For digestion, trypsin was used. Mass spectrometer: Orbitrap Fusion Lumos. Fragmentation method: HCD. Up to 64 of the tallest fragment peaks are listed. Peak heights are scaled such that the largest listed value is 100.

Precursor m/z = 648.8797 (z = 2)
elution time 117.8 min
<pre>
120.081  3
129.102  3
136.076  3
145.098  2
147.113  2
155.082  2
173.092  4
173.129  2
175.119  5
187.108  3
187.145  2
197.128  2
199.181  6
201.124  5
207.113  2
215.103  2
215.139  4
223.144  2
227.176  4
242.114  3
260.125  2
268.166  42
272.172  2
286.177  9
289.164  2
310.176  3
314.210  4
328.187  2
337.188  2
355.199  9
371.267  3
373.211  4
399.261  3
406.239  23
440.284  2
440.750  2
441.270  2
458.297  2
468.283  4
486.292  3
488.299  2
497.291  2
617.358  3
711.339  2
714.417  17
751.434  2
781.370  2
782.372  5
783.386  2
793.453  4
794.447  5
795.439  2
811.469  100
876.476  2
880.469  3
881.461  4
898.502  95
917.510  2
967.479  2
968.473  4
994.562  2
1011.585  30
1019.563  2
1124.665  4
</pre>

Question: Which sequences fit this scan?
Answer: ATLLSPPSLLER [high, 99%]

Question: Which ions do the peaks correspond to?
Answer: y7 (811.47), y8 (898.50), b3-H2O (268.17), y9 (1011.59), y7^2 (406.24), y6 (714.42), b3 (286.18), int(LL-CO) (199.18), y7-NH3 (794.45), y1 (175.12), int(LS) (201.12), y10 (1124.67), b2 (173.09), int(LL) (227.18), b5-H2O (468.28), int(TL) (215.14), int(LLS) (314.21), y7-H2O (793.45), y5 (617.36), a4 (371.27), b5 (486.29), b4 (399.26), y9-H2O^2 (497.29), y8-H2O^2 (440.75), b2-H2O (155.08), a5 (458.30), int(TL-CO) (187.15), a2 (145.10), int(TL-H2O) (197.13), y9-NH3 (994.56), int(LS-CO) (173.13)

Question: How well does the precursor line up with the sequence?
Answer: The m/z calculates to 648.8797, so the error is 0.0 ppm.